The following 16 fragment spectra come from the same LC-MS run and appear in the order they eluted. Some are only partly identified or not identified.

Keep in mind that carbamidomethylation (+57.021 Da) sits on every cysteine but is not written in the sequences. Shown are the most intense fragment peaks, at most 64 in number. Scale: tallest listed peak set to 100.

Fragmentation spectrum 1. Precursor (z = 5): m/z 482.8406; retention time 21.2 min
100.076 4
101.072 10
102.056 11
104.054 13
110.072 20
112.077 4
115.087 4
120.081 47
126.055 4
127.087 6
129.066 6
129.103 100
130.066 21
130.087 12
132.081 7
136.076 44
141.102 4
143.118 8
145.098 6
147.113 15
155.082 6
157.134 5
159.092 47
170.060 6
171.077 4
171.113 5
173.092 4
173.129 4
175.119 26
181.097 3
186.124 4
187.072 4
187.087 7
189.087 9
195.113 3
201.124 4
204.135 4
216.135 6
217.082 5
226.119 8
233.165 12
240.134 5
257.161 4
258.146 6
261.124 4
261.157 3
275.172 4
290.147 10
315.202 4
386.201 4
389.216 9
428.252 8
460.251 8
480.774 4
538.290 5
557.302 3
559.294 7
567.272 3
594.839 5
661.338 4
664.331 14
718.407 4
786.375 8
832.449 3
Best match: KLGEMWSEQSAKDKQPYEQK
ID confidence: probable
Molecular formula: C105H164N28O35S | Calculated monoisotopic mass: 2409.1635 Da | Precursor error: +1.3 ppm | Matched intensity: 47% | Species: Homo sapiens | Measured neutral mass: 2409.167 Da
Assignments:
y1	147.113
y2	275.172
y4	567.272
y5	664.331
y11(2+)	661.338
b4	428.252
b5	559.294
y1-H2O	129.103
y1-NH3	130.087
y2-H2O	257.161
y2-NH3	258.146
y3-H2O	386.201
b3-H2O(2+)	141.102
immonium Q	101.072
immonium E	102.056
immonium M	104.054
immonium Y	136.076
immonium W	159.092

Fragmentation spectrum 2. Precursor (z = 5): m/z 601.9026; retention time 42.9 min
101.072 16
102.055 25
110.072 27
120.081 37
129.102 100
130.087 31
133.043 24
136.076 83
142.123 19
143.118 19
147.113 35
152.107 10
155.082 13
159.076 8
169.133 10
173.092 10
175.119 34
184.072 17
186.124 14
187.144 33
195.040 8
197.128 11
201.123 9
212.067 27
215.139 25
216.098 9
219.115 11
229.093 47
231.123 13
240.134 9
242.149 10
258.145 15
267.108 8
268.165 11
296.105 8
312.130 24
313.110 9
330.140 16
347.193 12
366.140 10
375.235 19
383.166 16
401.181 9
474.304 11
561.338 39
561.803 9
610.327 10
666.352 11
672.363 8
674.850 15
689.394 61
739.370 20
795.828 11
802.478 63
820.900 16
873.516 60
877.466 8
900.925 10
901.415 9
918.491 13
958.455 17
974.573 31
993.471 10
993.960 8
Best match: LTGIKHELQANCYEEVKDRCTLAEK
ID confidence: probable
Molecular formula: C127H209N37O43S2 | Calculated monoisotopic mass: 3004.4746 Da | Precursor error: +0.7 ppm | Matched intensity: 38% | Species: Homo sapiens | Measured neutral mass: 3004.477 Da
Assignments:
y1	147.113
y3	347.193
y10(2+)	610.327
y11(2+)	674.850
y12(2+)	739.370
y13(2+)	820.900
y14(2+)	900.925
b2	215.139
y1-H2O	129.102
y1-NH3	130.087
y2-H2O	258.145
b2-H2O	197.128
a2	187.144
immonium Q	101.072
immonium E	102.055
immonium H	110.072
immonium C(cam)	133.043
immonium Y	136.076

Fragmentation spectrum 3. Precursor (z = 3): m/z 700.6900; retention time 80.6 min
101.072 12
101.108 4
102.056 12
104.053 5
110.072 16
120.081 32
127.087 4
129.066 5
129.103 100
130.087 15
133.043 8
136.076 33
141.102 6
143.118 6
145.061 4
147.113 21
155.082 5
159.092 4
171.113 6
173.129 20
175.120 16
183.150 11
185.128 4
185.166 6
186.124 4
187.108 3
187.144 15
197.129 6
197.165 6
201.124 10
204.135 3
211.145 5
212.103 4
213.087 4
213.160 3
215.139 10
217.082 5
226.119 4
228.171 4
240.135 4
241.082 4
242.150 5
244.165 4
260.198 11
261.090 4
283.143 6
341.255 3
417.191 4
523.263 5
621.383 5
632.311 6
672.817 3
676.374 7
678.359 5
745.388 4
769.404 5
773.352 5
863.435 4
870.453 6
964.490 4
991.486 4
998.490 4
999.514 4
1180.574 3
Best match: KVITISDYSECKGVMEIK
ID confidence: probable
Molecular formula: C91H154N22O30S2 | Calculated monoisotopic mass: 2099.0643 Da | Precursor error: -7.7 ppm | Matched intensity: 43% | Species: Homo sapiens | Measured neutral mass: 2099.048 Da
Assignments:
y1	147.113
y2	260.198
y6	676.374
y8	964.490
y10	1180.574
y13(2+)	773.352
b2	228.171
b3	341.255
y1-H2O	129.103
y1-NH3	130.087
b2-NH3	211.145
a1	101.108
immonium E	102.056
immonium M	104.053
immonium C(cam)	133.043
immonium Y	136.076

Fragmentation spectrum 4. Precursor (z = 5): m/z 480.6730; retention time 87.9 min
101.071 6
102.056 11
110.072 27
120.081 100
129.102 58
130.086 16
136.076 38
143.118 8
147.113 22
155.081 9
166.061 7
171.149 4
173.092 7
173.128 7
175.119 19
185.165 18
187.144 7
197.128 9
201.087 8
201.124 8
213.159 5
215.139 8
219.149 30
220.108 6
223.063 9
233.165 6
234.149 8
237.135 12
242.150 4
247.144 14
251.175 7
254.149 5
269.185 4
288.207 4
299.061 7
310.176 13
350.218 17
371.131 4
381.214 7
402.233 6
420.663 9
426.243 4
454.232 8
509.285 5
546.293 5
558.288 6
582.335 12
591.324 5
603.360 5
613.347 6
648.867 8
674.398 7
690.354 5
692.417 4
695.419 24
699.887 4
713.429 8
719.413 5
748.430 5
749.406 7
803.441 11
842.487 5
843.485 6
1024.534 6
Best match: LVHPGVAEVVFVKKDDAITAYK
ID confidence: confident
Molecular formula: C112H179N27O31 | Calculated monoisotopic mass: 2398.3260 Da | Precursor error: +1.1 ppm | Matched intensity: 65% | Species: Homo sapiens | Measured neutral mass: 2398.329 Da
Assignments:
y1	147.113
y2	310.176
y3	381.214
y9	1024.534
y12(2+)	699.887
b2	213.159
b3	350.218
b6	603.360
b7	674.398
b8	803.441
y1-H2O	129.102
y1-NH3	130.086
a2	185.165
internal-PG	155.081
internal-TA	173.092
internal-IT-CO	187.144
internal-IT-H2O	197.128
internal-AE	201.087
internal-IT	215.139
internal-VF-CO	219.149
internal-VH	237.135
internal-VF	247.144
internal-PGV	254.149
internal-PGVAE	454.232
immonium E	102.056
immonium H	110.072
immonium F	120.081
immonium Y	136.076

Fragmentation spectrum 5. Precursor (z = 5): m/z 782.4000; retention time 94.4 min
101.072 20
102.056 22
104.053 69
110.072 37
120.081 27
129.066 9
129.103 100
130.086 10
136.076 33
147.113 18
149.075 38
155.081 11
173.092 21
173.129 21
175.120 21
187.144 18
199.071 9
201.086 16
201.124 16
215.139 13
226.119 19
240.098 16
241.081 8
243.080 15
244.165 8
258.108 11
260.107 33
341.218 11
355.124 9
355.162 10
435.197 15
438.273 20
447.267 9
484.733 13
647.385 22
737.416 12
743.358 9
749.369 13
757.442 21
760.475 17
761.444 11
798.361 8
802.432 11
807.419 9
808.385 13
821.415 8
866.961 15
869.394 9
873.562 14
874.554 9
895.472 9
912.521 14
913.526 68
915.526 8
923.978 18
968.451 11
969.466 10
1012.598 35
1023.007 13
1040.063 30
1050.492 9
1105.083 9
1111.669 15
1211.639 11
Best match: MQQENMKPQEQLTLEPYERDHAVVVGVYRPPPK via the M+1 peak
ID confidence: probable
Molecular formula: C172H272N48O52S2 | Calculated monoisotopic mass: 3905.9557 Da | Matched intensity: 49% | Species: Homo sapiens | Measured neutral mass: 3906.964 Da (M+1 peak)
Assignments:
y1	147.113
y2	244.165
y3	341.218
y4	438.273
y6	757.442
y8	913.526
y9	1012.598
y10	1111.669
y18(2+)	1040.063
y21(2+)	1211.639
b2	260.107
y1-H2O	129.103
y1-NH3	130.086
b2-NH3	243.080
internal-PQE	355.162
immonium Q	101.072
immonium E	102.056
immonium M	104.053
immonium H	110.072
immonium Y	136.076

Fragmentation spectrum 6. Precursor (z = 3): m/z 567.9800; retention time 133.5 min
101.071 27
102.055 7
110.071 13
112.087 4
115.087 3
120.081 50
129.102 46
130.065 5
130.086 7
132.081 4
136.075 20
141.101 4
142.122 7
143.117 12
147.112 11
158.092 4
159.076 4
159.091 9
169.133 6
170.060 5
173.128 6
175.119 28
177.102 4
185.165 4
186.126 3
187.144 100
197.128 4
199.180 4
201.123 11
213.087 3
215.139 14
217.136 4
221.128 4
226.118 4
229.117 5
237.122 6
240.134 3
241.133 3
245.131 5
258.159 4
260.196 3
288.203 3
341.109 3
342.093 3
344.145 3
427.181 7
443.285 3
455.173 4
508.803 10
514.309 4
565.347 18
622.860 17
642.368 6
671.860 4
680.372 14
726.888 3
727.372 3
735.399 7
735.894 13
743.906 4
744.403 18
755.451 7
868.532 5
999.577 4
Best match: TIQN[Deamidated]DIMLLQLSRR
ID confidence: confident
Molecular formula: C72H128N22O23S | Calculated monoisotopic mass: 1700.9243 Da | Precursor error: -3.6 ppm | Matched intensity: 54% | Species: Homo sapiens | Measured neutral mass: 1700.918 Da
Assignments:
y1	175.119
y7(2+)	443.285
y8(2+)	508.803
y9(2+)	565.347
y10(2+)	622.860
y11(2+)	680.372
y12(2+)	744.403
b2	215.139
y1-NH3	158.092
y4-NH3	514.309
y5-NH3	642.368
y6-NH3	755.451
y7-NH3	868.532
y8-NH3	999.577
y11-NH3(2+)	671.860
y12-H2O(2+)	735.399
y12-NH3(2+)	735.894
b2-H2O	197.128
a2	187.144
internal-LS-CO	173.128
internal-LS	201.123
internal-IM-CO	217.136
internal-DI	229.117
internal-IM	245.131
internal-N[Deamidated]DI	344.145
immonium Q	101.071
immonium R-NH3	112.087

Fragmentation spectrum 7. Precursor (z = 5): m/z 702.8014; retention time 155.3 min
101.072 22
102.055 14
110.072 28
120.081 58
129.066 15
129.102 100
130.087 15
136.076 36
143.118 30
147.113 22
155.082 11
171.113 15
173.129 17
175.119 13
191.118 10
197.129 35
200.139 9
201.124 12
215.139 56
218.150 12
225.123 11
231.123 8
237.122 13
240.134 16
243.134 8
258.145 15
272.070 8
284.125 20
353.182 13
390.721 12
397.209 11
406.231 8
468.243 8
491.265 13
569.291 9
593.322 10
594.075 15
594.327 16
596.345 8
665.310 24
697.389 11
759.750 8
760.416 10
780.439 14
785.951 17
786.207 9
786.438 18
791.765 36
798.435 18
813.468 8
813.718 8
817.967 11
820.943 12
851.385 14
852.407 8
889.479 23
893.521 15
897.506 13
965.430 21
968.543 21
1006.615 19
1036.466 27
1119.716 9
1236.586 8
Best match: EIQTAVRLLLPGELAKHAVSEGTKAVTKYTSAK
ID confidence: probable
Molecular formula: C156H265N43O48 | Calculated monoisotopic mass: 3508.9617 Da | Precursor error: +2.5 ppm | Matched intensity: 55% | Measured neutral mass: 3508.971 Da
Assignments:
y1	147.113
y2	218.150
y4	406.231
y5	569.291
y6	697.389
y8	897.506
y9	968.543
y16(2+)	820.943
y17(2+)	889.479
y17(3+)	593.322
y23(3+)	791.765
b2	243.134
y1-H2O	129.102
y1-NH3	130.087
y2-H2O	200.139
y2-NH3	201.124
b2-H2O	225.123
b3-H2O	353.182
b7-H2O	780.439
b7-H2O(2+)	390.721
b8-H2O	893.521
a1	102.055
a2	215.139
internal-AVS-H2O	240.134
internal-AVS	258.145
internal-PGE	284.125
internal-LPGE	397.209
internal-PGELA	468.243
internal-PGELAK	596.345
immonium Q	101.072
immonium H	110.072
immonium Y	136.076

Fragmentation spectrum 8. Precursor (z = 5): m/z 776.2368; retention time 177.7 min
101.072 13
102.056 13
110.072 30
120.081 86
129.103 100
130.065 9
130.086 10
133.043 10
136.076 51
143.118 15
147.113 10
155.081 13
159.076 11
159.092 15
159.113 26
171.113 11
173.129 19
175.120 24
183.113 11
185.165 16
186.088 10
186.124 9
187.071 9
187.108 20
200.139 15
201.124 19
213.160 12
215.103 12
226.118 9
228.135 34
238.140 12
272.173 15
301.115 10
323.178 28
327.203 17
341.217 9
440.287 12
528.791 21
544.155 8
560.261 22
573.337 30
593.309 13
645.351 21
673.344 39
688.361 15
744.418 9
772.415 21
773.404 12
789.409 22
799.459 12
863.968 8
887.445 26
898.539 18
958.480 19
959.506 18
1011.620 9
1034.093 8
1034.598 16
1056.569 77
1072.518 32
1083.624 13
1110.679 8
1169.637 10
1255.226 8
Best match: SVRGCIVDANLSVLNLVIVKKGEKDIPGLTDTTVPR
ID confidence: confident
Molecular formula: C169H294N48O53S | Calculated monoisotopic mass: 3876.1507 Da | Precursor error: -0.8 ppm | Matched intensity: 63% | Species: Homo sapiens | Measured neutral mass: 3876.148 Da
Assignments:
y1	175.120
y2	272.173
y3(2+)	186.124
y5	573.337
y6	688.361
y7	789.409
y9	959.506
y10	1056.569
y10(2+)	528.791
y11	1169.637
y16(2+)	863.968
y19(2+)	1034.093
y20(2+)	1083.624
b2	187.108
b5	560.261
b6	673.344
b7	772.415
b8	887.445
b9	958.480
b10	1072.518
b11(2+)	593.309
y4-NH3(2+)	228.135
a2	159.113
a6	645.351
a7	744.418
internal-GL-CO	143.118
internal-PG	155.081
internal-DA-CO	159.076
internal-GL	171.113
internal-LS-CO	173.129
internal-LS-H2O	183.113
internal-IV-CO	185.165
internal-AN	186.088
internal-DA	187.071
internal-LS	201.124
internal-IV	213.160
internal-VD	215.103
internal-DAN	301.115
internal-VLN	327.203
internal-LNL	341.217
internal-VLNL	440.287
immonium E	102.056
immonium C(cam)	133.043
y19(2+) 13C	1034.598

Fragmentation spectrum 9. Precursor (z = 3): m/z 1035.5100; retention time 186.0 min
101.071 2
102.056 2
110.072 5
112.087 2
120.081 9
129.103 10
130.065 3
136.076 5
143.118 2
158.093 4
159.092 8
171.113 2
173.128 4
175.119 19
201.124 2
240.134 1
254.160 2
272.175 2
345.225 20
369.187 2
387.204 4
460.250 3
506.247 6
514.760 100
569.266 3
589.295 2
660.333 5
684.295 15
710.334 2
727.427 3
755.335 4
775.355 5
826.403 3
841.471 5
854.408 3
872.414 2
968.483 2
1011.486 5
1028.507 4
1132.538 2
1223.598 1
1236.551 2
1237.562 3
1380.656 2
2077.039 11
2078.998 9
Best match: TVWIARNPPGFAFVEFEDPRDAEDAVR
ID confidence: probable
Molecular formula: C141H206N38O42 | Calculated monoisotopic mass: 3103.5152 Da | Precursor error: -2.3 ppm | Matched intensity: 82% | Species: Homo sapiens | Measured neutral mass: 3103.508 Da
Assignments:
y1	175.119
y3	345.225
y4	460.250
y5	589.295
y6	660.333
y7	775.355
y9	1028.507
y9(2+)	514.760
y12(2+)	710.334
y20(2+)	1132.538
b2	201.124
b3	387.204
b6	727.427
b7	841.471
b18	2077.039
b24(2+)	1380.656
y1-NH3	158.093
y9-NH3	1011.486
y9-NH3(2+)	506.247
a2	173.128
internal-AV-CO	143.118
internal-AV	171.113
internal-PR	254.160
internal-DPR	369.187
internal-PRDAE	569.266
internal-PRDAED	684.295
immonium E	102.056
immonium R-NH3	112.087
immonium F	120.081
immonium W	159.092

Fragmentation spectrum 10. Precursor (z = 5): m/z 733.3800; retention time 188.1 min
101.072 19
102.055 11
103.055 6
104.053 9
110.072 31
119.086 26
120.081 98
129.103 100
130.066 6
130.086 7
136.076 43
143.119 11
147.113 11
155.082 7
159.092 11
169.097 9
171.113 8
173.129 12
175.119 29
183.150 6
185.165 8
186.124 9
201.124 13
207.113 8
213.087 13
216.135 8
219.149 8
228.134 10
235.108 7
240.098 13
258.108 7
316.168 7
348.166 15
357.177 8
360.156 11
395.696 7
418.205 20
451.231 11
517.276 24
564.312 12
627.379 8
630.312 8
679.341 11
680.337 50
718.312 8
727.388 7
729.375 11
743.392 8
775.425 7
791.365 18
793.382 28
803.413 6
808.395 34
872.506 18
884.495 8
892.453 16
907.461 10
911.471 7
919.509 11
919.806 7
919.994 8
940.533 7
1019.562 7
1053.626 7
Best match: KSDVEAIFSKYGKIVGCSVHKGFAFVQYVNER
ID confidence: probable
Molecular formula: C167H256N44O47S | Calculated monoisotopic mass: 3661.8715 Da | Precursor error: -2.2 ppm | Matched intensity: 48% | Species: Homo sapiens | Measured neutral mass: 3661.864 Da
Assignments:
y1	175.119
y3	418.205
y4	517.276
y5	680.337
y6	808.395
y7	907.461
y12(2+)	729.375
b2	216.135
b6	630.312
b7	743.392
b13(2+)	727.388
y6-NH3	791.365
y6-H2O(2+)	395.696
b14-NH3(2+)	775.425
internal-GK	186.124
internal-FS-CO	207.113
internal-VQ	228.134
internal-FS	235.108
immonium Q	101.072
immonium E	102.055
immonium H	110.072
immonium F	120.081
immonium Y	136.076

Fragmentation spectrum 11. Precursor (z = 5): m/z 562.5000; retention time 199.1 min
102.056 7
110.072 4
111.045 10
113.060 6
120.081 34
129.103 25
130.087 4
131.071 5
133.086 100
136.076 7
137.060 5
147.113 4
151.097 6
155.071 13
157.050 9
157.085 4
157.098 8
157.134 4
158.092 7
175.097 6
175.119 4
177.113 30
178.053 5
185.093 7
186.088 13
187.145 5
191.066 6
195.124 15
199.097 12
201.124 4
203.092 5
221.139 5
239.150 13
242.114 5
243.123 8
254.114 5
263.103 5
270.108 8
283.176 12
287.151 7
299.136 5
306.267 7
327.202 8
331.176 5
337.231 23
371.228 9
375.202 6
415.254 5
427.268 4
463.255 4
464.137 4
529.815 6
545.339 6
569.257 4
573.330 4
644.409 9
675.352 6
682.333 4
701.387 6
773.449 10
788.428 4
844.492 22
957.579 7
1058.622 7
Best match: GGPSPGDVEAIKN[Deamidated]AIANASTLAEVERLK
ID confidence: likely
Not ruled out: GGPSPGDVEAIKNAIAN[Deamidated]ASTLAEVERLK - unlikely
The fragments leave the site open.
Species: Homo sapiens | Measured neutral mass: 2807.464 Da
Assignments for the leading candidate:
y1	147.113
y4	545.339
y5	644.409
y6	773.449
y7	844.492
y8	957.579
y9	1058.622
y9(2+)	529.815
y10(2+)	573.330
y13(2+)	701.387
b4	299.136
y1-H2O	129.103
y1-NH3	130.087
immonium E	102.056

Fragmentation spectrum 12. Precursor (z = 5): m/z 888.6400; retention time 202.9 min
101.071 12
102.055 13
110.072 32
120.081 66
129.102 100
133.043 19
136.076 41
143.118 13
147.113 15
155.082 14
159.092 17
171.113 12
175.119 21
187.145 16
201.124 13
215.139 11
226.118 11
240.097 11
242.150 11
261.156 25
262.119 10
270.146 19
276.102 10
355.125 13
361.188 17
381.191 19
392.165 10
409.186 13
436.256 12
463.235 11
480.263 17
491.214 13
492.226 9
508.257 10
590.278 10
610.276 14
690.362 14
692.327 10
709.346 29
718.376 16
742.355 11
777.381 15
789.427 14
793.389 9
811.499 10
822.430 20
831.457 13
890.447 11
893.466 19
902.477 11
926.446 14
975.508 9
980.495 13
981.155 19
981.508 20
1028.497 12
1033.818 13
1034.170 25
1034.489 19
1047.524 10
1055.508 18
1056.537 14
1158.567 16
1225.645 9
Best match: QAHLCVLASNCDEPMYVKLVEALCAEHQINLIKVDDNK via the M+1 peak
ID confidence: probable
Molecular formula: C190H309N53O61S4 | Calculated monoisotopic mass: 4437.1589 Da | Matched intensity: 38% | Species: Homo sapiens | Measured neutral mass: 4438.164 Da (M+1 peak)
Assignments:
y1	147.113
y2	261.156
y4	491.214
y5	590.278
y6	718.376
y7	831.457
b5	610.276
b6	709.346
b7	822.430
b8	893.466
b9	980.495
y1-H2O	129.102
a1	101.071
internal-PMY	392.165
immonium E	102.055
immonium H	110.072
immonium C(cam)	133.043
immonium Y	136.076

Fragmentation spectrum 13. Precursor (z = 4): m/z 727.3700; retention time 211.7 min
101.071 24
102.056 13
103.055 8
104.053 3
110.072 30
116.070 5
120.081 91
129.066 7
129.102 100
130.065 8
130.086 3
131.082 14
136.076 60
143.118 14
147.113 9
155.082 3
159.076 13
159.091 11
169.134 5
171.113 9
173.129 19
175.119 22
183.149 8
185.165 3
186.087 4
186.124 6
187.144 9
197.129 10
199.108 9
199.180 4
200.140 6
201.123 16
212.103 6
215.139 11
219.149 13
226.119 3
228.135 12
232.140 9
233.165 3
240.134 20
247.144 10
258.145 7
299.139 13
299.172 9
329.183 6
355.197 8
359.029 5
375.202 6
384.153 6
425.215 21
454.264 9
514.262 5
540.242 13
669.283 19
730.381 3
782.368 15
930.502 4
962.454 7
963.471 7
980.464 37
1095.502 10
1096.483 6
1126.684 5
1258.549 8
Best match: SALTVQFVQGIFVEKYDPTIEDSYR via the M+1 peak
ID confidence: likely
Not ruled out: SALTVQ[Deamidated]FVQGIFVEKYDPTIEDSYR - unlikely; SALTVQFVQ[Deamidated]GIFVEKYDPTIEDSYR - unlikely
Measured neutral mass: 2905.451 Da (M+1 peak)
Assignments for the leading candidate:
y1	175.119
y3	425.215
y4	540.242
y5	669.283
y6	782.368
y8	980.464
y9	1095.502
y10	1258.549
b2	159.076
y8-H2O	962.454
b4-H2O	355.197
b5-H2O	454.264
b7-NH3	730.381
a2	131.082
internal-GI-CO	143.118
internal-GI	171.113
internal-TV-CO	173.129
internal-QG	186.087
internal-LT-CO	187.144
internal-LT-H2O	197.129
internal-PT	199.108
internal-VQ-CO	200.140
internal-TV	201.123
internal-LT	215.139
internal-FV-CO	219.149
internal-VQ	228.135
internal-EK-H2O	240.134
internal-FV	247.144
internal-EK	258.145
internal-QGI	299.172
internal-TVQ	329.183
internal-VQF	375.202
immonium Q	101.071
immonium E	102.056
immonium F	120.081
immonium Y	136.076

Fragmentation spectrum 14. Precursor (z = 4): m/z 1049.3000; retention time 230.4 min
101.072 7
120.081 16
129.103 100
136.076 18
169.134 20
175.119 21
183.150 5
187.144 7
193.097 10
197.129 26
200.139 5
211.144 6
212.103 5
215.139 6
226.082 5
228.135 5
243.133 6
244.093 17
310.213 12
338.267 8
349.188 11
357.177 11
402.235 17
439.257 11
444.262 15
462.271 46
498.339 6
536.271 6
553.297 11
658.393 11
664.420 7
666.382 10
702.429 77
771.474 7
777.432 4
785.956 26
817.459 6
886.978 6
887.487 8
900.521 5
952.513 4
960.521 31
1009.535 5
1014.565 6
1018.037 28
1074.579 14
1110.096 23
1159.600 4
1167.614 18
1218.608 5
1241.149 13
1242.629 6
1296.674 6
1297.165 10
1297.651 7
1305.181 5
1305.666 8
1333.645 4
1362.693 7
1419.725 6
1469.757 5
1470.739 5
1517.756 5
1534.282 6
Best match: GYKIPVIENLGATLDQ[Deamidated]FDAIDFSDNEIRKLDGFPLLR
ID confidence: likely
Not ruled out: GYKIPVIENLGATLDQFDAIDFSDNEIRKLDGFPLLR via the M+1 peak - unlikely
Deamidation and a 13C precursor both add about 1 Da.
Species: Homo sapiens | Measured neutral mass: 4193.171 Da
Assignments for the leading candidate:
y1	175.119
y4	498.339
y6	702.429
y7	817.459
y11(2+)	664.420
y13(2+)	785.956
y15(2+)	886.978
y16(2+)	960.521
y17(2+)	1018.037
y18(2+)	1074.579
y19(2+)	1110.096
y20(2+)	1167.614
y21(2+)	1241.149
y22(2+)	1305.666
y24(2+)	1419.725
y27(2+)	1534.282
b3	349.188
b4	462.271
b6	658.393
b7	771.474
b8	900.521
b9	1014.565
y17-NH3(2+)	1009.535
y22-H2O(2+)	1296.674
y22-NH3(2+)	1297.165
b4-H2O	444.262
a2	193.097
internal-PV-CO	169.134
internal-IP-CO	183.150
internal-TL-CO	187.144
internal-PV	197.129
internal-NL-CO	200.139
internal-IP	211.144
internal-TL	215.139
internal-EN-H2O	226.082
internal-NL	228.135
internal-IE	243.133
internal-EN	244.093
internal-IPV	310.213
internal-IEN	357.177
internal-PVIE	439.257
internal-PVIEN	553.297
internal-PVIENL	666.382
immonium F	120.081
immonium Y	136.076
y15(2+) 13C	887.487

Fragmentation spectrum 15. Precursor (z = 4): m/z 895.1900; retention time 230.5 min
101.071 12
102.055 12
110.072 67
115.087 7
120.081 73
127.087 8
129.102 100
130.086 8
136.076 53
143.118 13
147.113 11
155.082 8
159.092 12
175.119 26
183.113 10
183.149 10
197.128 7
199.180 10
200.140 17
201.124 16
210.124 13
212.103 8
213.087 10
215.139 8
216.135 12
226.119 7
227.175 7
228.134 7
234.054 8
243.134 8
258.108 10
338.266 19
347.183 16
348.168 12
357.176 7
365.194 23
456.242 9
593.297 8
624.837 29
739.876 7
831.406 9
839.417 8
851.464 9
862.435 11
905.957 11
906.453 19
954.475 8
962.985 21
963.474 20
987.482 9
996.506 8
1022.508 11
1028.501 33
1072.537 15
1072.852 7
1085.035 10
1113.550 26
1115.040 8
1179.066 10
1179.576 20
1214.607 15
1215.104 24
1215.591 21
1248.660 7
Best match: QVHPDTGISSKAMGIMNSFVNDIFERIAGEASR
ID confidence: probable
Molecular formula: C153H245N45O50S2 | Calculated monoisotopic mass: 3576.7453 Da | Precursor error: -4.0 ppm | Matched intensity: 57% | Measured neutral mass: 3576.731 Da
Assignments:
y1	175.119
y11	1248.660
y11(2+)	624.837
y15(2+)	862.435
y16(2+)	905.957
y17(2+)	962.985
y18(2+)	1028.501
y19(2+)	1085.035
y20(2+)	1113.550
y21(2+)	1179.066
y22(2+)	1214.607
b2	228.134
b3	365.194
b10	1022.508
y17-NH3(2+)	954.475
b2-H2O	210.124
b3-H2O	347.183
b3-NH3	348.168
b8-NH3	831.406
a1	101.071
a2	200.140
internal-IS-H2O	183.113
internal-IS	201.124
internal-PD	213.087
internal-SK	216.135
internal-AGE	258.108
immonium E	102.055
immonium H	110.072
immonium F	120.081
y16(2+) 13C	906.453
y21(2+) 13C	1179.576
y22(2+) 13C	1215.104

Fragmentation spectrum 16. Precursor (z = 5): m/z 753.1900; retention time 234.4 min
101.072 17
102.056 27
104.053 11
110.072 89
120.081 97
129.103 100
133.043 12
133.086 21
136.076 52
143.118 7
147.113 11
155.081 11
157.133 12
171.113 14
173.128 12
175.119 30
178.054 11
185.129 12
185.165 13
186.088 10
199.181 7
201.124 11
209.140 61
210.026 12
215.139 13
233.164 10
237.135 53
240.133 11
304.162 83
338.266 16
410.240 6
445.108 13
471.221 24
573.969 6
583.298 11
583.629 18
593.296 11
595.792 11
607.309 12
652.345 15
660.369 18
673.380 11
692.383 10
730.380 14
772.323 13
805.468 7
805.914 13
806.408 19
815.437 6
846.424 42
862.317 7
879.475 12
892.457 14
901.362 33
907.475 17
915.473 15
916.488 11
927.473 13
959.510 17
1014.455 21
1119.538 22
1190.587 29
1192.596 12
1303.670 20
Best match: HVFGESDELIGQ[Deamidated]KVAHALAEGLGVIACIGEKLDER
ID confidence: possible
Not ruled out: HVFGESDELIGQKVAHALAEGLGVIACIGEKLDER via the M+1 peak - possible
Deamidation and a 13C precursor both add about 1 Da.
Species: Homo sapiens | Measured neutral mass: 3760.914 Da
Assignments for the leading candidate:
y1	175.119
y2	304.162
y5	660.369
y7	846.424
y8	959.510
y9	1119.538
y10	1190.587
y10(2+)	595.792
y11	1303.670
y11(2+)	652.345
y13(2+)	730.380
y15(2+)	815.437
y17(2+)	915.473
b2	237.135
b7	772.323
b8	901.362
b9	1014.455
b15(2+)	806.408
b16(3+)	583.629
b17(3+)	607.309
a2	209.140
internal-IG-CO	143.118
internal-AL-CO	157.133
internal-IG	171.113
internal-AL	185.129
immonium E	102.056
immonium H	110.072
immonium F	120.081
immonium C(cam)	133.043

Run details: Species of origin: Homo sapiens. Experimental condition: material: peripheral blood mononuclear cells; treatment: inflammatory stimulation; extract: nuclear proteins; method: Q Exactive LC-MS/MS. The enzyme used for digestion was trypsin. The method of fragmentation was HCD.